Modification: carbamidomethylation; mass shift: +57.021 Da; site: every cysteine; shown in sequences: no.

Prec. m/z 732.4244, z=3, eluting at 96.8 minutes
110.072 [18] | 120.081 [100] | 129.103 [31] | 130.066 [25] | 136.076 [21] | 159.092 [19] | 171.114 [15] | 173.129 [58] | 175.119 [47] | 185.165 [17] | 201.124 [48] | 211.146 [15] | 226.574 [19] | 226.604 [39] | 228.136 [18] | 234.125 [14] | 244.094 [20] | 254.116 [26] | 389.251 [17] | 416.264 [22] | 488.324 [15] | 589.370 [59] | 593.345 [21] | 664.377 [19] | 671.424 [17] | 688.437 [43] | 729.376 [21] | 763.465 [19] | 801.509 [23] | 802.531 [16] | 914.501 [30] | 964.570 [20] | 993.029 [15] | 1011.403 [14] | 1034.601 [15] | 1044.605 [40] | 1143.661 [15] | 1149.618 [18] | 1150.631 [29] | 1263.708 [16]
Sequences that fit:
1. LSEAQLSPLLVNELVTVITR	confident, 99%
Modified residues: none; Calculated monoisotopic mass: 2194.2573 Da; Matched intensity: 38%; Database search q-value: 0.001; Residues the ladder does not order: L1-S2, E3-S7, P8-L10, N12-E13, I18-T19
Fragment assignments: 175.12 y1; 389.25 y3; 488.32 y4; 589.37 y5; 688.44 y6; 801.51 y7; 1044.61 y9; 1143.66 y10; 201.12 b2; 729.38 b7; 1034.60 b10-H2O; 173.13 a2

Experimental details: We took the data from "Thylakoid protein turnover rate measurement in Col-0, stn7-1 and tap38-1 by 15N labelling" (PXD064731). The biological source of the sample is Arabidopsis thaliana. Sample conditions: strain: Col-0; genotype: wild type; treatment: 15N metabolic labelling. Protease: trypsin. Tandem mass spectra were obtained on Orbitrap Exploris 240 by means of HCD fragmentation.